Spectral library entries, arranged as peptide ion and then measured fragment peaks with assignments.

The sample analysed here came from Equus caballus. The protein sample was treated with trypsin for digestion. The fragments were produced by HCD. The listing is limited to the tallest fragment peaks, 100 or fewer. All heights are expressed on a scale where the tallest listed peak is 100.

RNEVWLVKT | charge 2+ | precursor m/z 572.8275
143.118	8	?
147.112	7	?
159.092	18	imm W
173.129	8	?
175.119	34	?
187.144	60	?
215.139	14	?
228.171	16	int(VK)
230.151	13	y2-H2O
248.160	35	y2
400.191	9	b3
499.263	38	b4
551.269	11	?
657.345	12	a5
685.340	72	b5
770.430	57	a6
798.427	100	b6
853.485	11	?
869.497	71	a7
897.491	44	b7
Estimated confidence: almost certain, 99%

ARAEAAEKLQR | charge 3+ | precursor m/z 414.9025
146.524	7	?
147.113	10	?
158.092	8	y1-NH3
169.098	8	?
175.119	94	y1
211.119	9	b2-NH3
219.154	7	?
240.134	8	?
286.149	9	y2-NH3
298.871	9	?
303.179	14	y2
303.215	12	?
320.882	9	?
344.977	100	?
400.229	11	a4
428.226	34	b4
471.265	10	a5
499.262	34	b5
542.308	13	a6
543.352	24	?
543.846	8	?
570.301	15	b6
603.357	11	?
671.347	23	?
673.399	11	y5
Estimated confidence: almost certain, 99%

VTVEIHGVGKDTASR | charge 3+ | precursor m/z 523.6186
140.071	8	?
141.102	25	?
147.113	6	?
155.083	3	int(TA-H2O)
155.118	12	?
157.061	5	?
157.097	21	int(GV)
157.109	2	y1-H2O
158.092	8	y1-NH3
166.061	6	?
167.082	6	?
169.097	20	?
173.093	3	int(TA)
173.129	70	a2
175.119	35	y1
183.113	44	b2-H2O
185.092	19	?
186.124	6	int(GK)
187.144	20	?
195.088	16	int(HG)
197.128	7	?
201.124	41	b2
207.113	5	?
209.092	4	?
215.139	11	?
223.155	4	int(IH-CO)
225.123	6	?
226.118	2	?
227.102	2	?
229.118	12	int(VE)
234.125	4	?
238.119	36	?
245.124	8	y2-NH3
251.150	11	int(IH)
252.134	7	?
256.129	7	?
260.197	5	?
262.151	10	y2
270.145	22	?
274.188	5	?
276.146	6	?
282.181	2	b3-H2O
294.155	5	int(HGV)
330.165	12	int(TVE)
342.139	5	?
359.167	10	?
362.183	6	?
370.707	16	?
376.194	22	?
379.711	35	?
380.218	11	?
405.219	4	?
414.222	6	?
419.204	2	?
423.229	4	?
434.236	39	y4
437.217	2	int(EIHG)
445.738	5	y9 2+
472.251	2	?
479.263	4	int(VEIH)
486.295	11	?
489.279	32	?
505.267	4	y10-H2O 2+
514.268	44	y10 2+
536.282	5	?
546.297	4	?
549.262	14	y5
570.808	5	y11 2+
572.311	2	?
573.301	4	?
590.326	100	?
626.323	10	y12-H2O 2+
635.336	7	y12 2+
637.333	3	?
643.356	14	?
644.347	5	?
661.363	86	b6-H2O
663.360	5	?
671.349	2	?
677.358	5	y6
684.865	8	y13 2+
710.383	2	?
718.349	8	?
734.379	37	y7
740.398	5	?
741.390	6	?
758.416	79	?
781.425	4	?
827.438	2	?
828.428	2	?
831.430	3	?
833.450	14	y8
845.449	29	?
872.464	2	y9-H2O
873.449	6	y9-NH3
882.470	2	?
890.471	71	y9
914.469	5	?
932.480	36	?
1027.531	19	y10
Estimated confidence: almost certain, 99%

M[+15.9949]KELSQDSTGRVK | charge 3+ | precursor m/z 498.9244
147.113	28	y1
157.097	26	?
175.119	92	?
190.052	18	?
215.138	18	?
272.173	19	?
276.136	27	b2
405.182	23	b3
437.222	19	y8-NH3 2+
452.573	19	?
455.775	25	?
459.303	97	y4
513.352	33	?
560.351	60	y5
647.384	96	y6
762.413	100	y7
813.495	68	?
Estimated confidence: almost certain, 99%